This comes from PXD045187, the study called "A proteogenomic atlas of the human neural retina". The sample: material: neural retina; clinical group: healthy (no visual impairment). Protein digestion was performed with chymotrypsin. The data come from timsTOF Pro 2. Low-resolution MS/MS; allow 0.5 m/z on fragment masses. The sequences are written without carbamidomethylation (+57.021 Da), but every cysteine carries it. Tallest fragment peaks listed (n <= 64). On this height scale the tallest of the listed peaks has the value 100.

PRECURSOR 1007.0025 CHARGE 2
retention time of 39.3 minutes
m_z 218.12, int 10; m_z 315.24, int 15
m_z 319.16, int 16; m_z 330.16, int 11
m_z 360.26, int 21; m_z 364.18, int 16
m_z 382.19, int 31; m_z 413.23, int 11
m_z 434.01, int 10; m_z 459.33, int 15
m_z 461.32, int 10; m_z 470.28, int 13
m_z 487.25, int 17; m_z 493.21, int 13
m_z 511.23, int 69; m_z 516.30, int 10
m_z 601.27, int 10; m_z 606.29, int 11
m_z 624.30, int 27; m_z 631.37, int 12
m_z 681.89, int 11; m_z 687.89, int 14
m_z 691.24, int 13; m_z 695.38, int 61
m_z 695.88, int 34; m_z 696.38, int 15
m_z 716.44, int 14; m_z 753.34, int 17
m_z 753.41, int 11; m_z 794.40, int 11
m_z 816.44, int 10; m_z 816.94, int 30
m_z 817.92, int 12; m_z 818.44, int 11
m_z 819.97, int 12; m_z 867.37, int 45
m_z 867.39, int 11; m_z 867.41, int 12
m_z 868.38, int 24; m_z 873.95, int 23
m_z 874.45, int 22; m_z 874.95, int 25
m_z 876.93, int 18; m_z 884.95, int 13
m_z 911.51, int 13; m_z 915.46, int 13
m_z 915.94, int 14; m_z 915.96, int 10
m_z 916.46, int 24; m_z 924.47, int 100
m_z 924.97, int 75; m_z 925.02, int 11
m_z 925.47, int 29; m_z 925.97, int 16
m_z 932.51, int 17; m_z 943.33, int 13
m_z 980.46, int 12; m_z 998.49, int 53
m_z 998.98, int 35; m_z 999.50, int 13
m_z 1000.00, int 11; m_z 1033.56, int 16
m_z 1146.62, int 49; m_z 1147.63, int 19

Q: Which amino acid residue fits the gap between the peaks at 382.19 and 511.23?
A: The spacing comes out at 129.04. That corresponds to glutamate (E), residue mass 129.04.

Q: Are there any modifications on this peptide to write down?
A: None.

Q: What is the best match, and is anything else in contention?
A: FLVVEKDTTINEIEDTF (0.99)

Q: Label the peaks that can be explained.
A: y3 382.19, y4 511.23, y5 624.30, y6 753.34, y7 867.37, y8 980.46, y15(2+) 876.93, b3 360.26, b4 459.33, b6 716.44, b8 932.51, b9 1033.56, b10 1146.62, b12(2+) 695.38, y3-H2O 364.18, y4-H2O 493.21, y5-H2O 606.29, b8-NH3 915.46, b16(2+) or y16-H2O(2+) 924.47, precursor-H2O(2+) 998.49, precursor-NH3(2+) 998.98, b10 iso1 1147.63

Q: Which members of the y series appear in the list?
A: y3, y4, y5, y6, y7, y8 and y15.

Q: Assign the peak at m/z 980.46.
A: m/z 980.46 corresponds to y8, i.e. the last 8 residues (INEIEDTF), charge 1+.